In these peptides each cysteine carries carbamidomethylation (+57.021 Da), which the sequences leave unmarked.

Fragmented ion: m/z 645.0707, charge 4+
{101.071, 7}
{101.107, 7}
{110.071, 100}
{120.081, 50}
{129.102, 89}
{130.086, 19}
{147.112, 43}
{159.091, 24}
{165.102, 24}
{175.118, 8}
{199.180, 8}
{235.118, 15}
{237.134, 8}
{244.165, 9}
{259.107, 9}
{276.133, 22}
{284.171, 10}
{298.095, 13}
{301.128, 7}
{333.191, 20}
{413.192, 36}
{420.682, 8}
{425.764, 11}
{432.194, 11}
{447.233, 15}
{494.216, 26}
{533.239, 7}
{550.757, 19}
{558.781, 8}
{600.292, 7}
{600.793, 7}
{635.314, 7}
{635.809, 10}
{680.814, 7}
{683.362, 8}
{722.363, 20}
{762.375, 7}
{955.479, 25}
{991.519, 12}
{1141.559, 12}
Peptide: FQHPSHELLKEN(deam)GFTQHVYHK
Match probability: 90%
PTMs: deamidation on N12 | Protein: La-related protein 1 (LARP1, Q6PKG0) | Precursor neutral mass: 2576.254 Da | Stretches of unproven order: F1-Q2, P4-E7, L8-K10, E11-N12, G13-Q16, H17-V18
Explained peaks:
147.112 → y1
284.171 → y2
447.233 → y3
683.362 → y5
558.781 → y9^2+
680.814 → y11^2+
722.363 → y18^3+
276.133 → b2
413.192 → b3
432.194 → b7^2+
129.102 → y1-H2O
130.086 → y1-NH3
259.107 → b2-NH3
235.118 → int HP
237.134 → int HV
301.128 → int YH
101.071 → imm Q
101.107 → imm K
110.071 → imm H
120.081 → imm F

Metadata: Sample source (organism): Homo sapiens. Sample details: method: strong cation exchange fractionation; extract: strong cation exchange peptide fraction; fraction: SCX fraction X. Cleavage enzyme: trypsin. Which fragmentation method? HCD.